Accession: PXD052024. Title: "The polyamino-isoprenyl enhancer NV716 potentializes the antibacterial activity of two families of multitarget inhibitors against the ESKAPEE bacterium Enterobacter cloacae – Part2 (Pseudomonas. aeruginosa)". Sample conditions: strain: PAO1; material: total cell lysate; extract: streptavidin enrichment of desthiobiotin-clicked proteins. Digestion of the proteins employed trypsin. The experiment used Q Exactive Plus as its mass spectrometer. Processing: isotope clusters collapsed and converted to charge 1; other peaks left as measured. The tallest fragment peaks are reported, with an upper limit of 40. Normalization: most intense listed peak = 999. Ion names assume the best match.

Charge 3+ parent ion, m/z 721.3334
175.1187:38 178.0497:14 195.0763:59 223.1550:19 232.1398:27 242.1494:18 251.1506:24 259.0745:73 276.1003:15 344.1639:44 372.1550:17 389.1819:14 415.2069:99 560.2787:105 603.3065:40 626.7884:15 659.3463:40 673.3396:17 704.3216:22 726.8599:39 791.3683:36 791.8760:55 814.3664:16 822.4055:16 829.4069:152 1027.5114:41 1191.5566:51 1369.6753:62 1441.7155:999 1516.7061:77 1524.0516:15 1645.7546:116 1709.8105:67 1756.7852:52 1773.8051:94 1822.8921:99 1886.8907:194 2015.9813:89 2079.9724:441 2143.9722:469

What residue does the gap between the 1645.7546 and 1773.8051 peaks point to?
The separation is 128.0505, consistent with glutamine (Q) at residue mass 128.0586.

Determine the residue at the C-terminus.
Arginine, written R.

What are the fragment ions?
175.1187 [y1 +R], 603.3065 [y5], 829.4069 [y7 +PE], 415.2069 [y7^2+], 1027.5114 [y9 +PT], 1369.6753 [y12 +GRE], 1516.7061 [y13 +M(+15.99)], 1645.7546 [y14 +E], 1773.8051 [y15 +Q], 1886.8907 [y16 +L], 276.1003 [b2 +QM(+15.99)], 389.1819 [b3 +L], 814.3664 [y14-H2O^2+], 1709.8105 [y15-CH4SO], 1756.7852 [y15-NH3], 1822.8921 [y16-CH4SO], 259.0745 [b2-NH3], 372.1550 [b3-NH3]

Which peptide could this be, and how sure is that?
QM(+15.99)LQEM(+15.99)GREPTPEELGER - 99%